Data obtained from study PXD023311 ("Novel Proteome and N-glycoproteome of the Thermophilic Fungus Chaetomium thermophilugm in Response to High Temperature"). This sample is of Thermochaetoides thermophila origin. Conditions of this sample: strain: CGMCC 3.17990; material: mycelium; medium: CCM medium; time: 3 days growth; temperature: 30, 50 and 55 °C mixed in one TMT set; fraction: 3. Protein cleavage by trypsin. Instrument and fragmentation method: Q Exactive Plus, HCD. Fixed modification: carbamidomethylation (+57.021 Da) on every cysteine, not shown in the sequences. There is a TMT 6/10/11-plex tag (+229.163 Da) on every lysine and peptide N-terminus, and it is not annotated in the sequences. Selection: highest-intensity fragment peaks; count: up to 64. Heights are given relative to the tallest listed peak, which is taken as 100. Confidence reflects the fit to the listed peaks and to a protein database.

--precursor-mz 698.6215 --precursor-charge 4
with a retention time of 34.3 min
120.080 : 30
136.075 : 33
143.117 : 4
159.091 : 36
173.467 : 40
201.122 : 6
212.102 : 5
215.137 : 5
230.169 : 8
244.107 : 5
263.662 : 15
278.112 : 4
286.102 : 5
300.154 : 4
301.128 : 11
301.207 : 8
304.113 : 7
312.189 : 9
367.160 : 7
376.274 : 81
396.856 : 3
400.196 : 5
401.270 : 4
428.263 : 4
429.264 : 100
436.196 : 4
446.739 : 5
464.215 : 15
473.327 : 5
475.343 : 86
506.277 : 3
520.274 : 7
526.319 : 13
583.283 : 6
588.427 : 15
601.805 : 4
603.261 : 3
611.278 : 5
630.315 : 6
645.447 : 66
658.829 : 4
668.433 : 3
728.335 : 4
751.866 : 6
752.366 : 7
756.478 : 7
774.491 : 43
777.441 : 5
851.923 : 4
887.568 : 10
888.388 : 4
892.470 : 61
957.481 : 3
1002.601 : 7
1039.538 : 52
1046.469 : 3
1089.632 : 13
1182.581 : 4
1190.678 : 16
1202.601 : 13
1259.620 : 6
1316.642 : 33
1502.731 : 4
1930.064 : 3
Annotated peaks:
120.080 immonium F
136.075 immonium Y
159.091 immonium W
201.122 int(VT)
230.169 whole tag
244.107 int(GW)
278.112 int(YGG)
286.102 int(TSD-18)
300.154 int(IEG)
301.128 int(GGW)
301.207 b1
304.113 int(TSD)
367.160 int(PPGD)
376.274 y1
400.196 int(GGWV)
401.270 a2
429.264 b2
464.215 int(PPPGD)
475.343 y2
526.319 b3
588.427 y3
611.278 int(PPPGDF)
645.447 y4
756.478 y5-18
774.491 y5
777.441 b6
887.568 y6
892.470 b7
1002.601 y7
1039.538 b8
1089.632 y8
1190.678 y9
1202.601 b9
1259.620 b10
1316.642 b11
1502.731 b12
Best match: AQPPPGDFYGGWVTSDIEGLVK
Posterior probability: 0.99
Alternative assignments: -
Monoisotopic mass: 2790.4634 Da | Backbone bonds with an ion: 19 of 21 | Protein: DUF427 domain-containing protein (CTHT_0011060, G0S0S4) | Location: 132-153 | Observed mass: 2790.457 Da | Residues the ladder does not order: P4-G6